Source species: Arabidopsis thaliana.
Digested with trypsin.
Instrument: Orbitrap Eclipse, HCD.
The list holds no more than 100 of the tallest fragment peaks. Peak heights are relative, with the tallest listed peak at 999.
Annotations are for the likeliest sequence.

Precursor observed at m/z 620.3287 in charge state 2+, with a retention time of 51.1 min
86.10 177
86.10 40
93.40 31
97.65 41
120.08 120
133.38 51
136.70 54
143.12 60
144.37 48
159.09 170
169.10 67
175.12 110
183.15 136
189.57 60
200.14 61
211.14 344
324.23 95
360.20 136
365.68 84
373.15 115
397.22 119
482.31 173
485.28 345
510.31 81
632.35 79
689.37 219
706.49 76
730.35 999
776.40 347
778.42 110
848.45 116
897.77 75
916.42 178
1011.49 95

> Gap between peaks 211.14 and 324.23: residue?
The interval measures 113.09 and matches leucine or isoleucine (L/I), residue mass 113.08.

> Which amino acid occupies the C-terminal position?
Arginine (R)

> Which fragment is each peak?
y1 +R (175.12); y3 +NA (360.20); y7 (730.35); y7^2 (365.68); y8 +W (916.42); b2 +LP (211.14); b3 +L (324.23); b4 +W (510.31); y9-H2O (1011.49); a2 (183.15); a4 (482.31); int. PLW (397.22); imm(L/I) (86.10); imm(W) (159.09)

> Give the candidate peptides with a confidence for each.
LPLWPSADNAR
Chance of being right: 99%

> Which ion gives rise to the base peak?
m/z 730.35 is assigned as y7, that is, the last 7 residues (PSADNAR), charge 1+.

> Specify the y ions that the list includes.
y1, y3, y7 and y8.